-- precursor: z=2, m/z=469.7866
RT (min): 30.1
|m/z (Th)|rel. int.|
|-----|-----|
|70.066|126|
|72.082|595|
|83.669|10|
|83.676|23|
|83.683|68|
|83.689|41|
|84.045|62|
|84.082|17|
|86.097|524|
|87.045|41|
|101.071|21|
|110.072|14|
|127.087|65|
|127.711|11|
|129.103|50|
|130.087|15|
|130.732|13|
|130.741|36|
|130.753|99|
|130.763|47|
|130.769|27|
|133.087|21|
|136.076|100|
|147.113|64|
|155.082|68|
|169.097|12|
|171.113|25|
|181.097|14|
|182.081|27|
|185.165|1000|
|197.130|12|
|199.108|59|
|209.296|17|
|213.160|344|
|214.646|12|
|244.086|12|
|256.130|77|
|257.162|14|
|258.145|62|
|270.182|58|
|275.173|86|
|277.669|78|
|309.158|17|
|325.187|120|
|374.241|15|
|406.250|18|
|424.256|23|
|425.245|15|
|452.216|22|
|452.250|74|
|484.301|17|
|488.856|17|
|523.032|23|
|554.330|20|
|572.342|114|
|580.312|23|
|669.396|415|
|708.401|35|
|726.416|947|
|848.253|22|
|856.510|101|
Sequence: VLGPTPVQK
How sure: confident, 99%
Modifications: none | Precursor mass error: -1.1 ppm | Explained intensity: 84% | Cleavages seen: 6 of 8 | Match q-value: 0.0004 | From protein: Fibroblast growth factor receptor substrate 2 (FRS2, Q8WU20) | Position in protein: 252-260 | Species: Homo sapiens | Measured neutral mass: 937.559 Da | Order taken from the database: V1-L2, T5-P6
Fragment annotation: Imm-P 70.066 | Imm-V 72.082 | Imm-Q-NH3 84.045 | Imm-K-NH3 84.082 | Imm-L/I 86.097 | Imm-Q 101.071 | int GP-CO 127.087 | y1-H2O 129.103 | y1-NH3 130.087 | y1 147.113 | int GP 155.082 | int LG 171.113 | int PT-H2O 181.097 | a2 185.165 | int PV 197.130 | int PT 199.108 | b2 213.160 | int GPT 256.130 | y2-H2O 257.162 | y2-NH3 258.145 | b3 270.182 | y2 275.173 | y5-H2O^2 277.669 | int PVQ 325.187 | y3 374.241 | y5-H2O 554.330 | y5 572.342 | y6 669.396 | y7-H2O 708.401 | y7 726.416

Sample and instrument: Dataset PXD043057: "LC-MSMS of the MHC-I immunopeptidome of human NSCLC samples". The sample was sourced from Homo sapiens. Conditions of this sample: material: lung tumor tissue; clinical group: non-small cell lung carcinoma; extract: MHC class I immunoprecipitation (W6/32), eluted peptides. Keep in mind that nobody digested this sample with a protease before measuring it. Instrument: orbitrap.